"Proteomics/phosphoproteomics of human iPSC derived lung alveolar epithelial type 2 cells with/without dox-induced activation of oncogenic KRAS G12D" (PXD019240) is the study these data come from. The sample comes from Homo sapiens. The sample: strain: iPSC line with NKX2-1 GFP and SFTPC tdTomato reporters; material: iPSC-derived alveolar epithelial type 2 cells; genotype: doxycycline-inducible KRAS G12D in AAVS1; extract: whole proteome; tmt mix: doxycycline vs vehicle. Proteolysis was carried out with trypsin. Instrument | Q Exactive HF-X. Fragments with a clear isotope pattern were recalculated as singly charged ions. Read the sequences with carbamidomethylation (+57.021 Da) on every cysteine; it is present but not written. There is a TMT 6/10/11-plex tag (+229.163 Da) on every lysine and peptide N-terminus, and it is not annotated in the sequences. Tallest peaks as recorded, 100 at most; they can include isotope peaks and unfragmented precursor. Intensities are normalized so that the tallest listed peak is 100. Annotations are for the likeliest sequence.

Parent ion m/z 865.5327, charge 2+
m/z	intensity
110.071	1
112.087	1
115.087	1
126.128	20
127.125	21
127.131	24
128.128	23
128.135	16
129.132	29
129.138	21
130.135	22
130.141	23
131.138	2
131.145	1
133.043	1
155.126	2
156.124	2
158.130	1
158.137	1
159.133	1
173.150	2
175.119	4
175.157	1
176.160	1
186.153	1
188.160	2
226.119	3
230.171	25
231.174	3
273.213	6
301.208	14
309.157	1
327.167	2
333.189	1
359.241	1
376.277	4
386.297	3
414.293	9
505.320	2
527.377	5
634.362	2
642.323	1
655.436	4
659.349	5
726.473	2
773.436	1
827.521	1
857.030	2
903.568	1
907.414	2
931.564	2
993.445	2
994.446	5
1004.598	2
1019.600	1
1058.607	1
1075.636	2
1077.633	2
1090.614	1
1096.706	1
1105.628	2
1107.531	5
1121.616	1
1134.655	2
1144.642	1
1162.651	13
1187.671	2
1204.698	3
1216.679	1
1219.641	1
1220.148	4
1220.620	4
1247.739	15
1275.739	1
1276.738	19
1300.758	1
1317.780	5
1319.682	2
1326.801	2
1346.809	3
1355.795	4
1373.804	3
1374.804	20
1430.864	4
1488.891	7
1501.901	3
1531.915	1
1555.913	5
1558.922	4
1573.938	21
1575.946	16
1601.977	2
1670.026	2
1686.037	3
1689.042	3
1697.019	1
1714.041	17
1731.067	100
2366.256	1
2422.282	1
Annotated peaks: 376.277: y1 +K | 505.320: y2 +E | 634.362: y3 +E | 1004.598: y6 +TLR | 1075.636: y7 +A | 301.208: b1 +A | 414.293: b2 +I | 527.377: b3 +L | 655.436: b4 +Q | 726.473: b5 +A | 827.521: b6 +T | 1096.706: b8 +LR | 773.436: y4-NH3 | 1058.607: y7-NH3 | 273.213: a1 | 386.297: a2 | 112.087: immonium R-NH3 | 230.171: whole tag | 126.128: reporter | 127.125: reporter | 127.131: reporter | 128.128: reporter | 128.135: reporter | 129.132: reporter | 129.138: reporter | 130.135: reporter | 130.141: reporter | 131.138: reporter | 131.145: reporter | 231.174: whole tag 13C
Proposed peptides:
  AILQATLREEK	90%
Explained intensity: 45%
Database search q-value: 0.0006
Protein: Aminoacyl tRNA synthase complex-interacting multifunctional protein 1 (AIMP1, Q12904)
Residues: 36-46
Taxon: Homo sapiens
Observed mass: 1729.051 Da
Order not fixed by the main ion series: L7-R8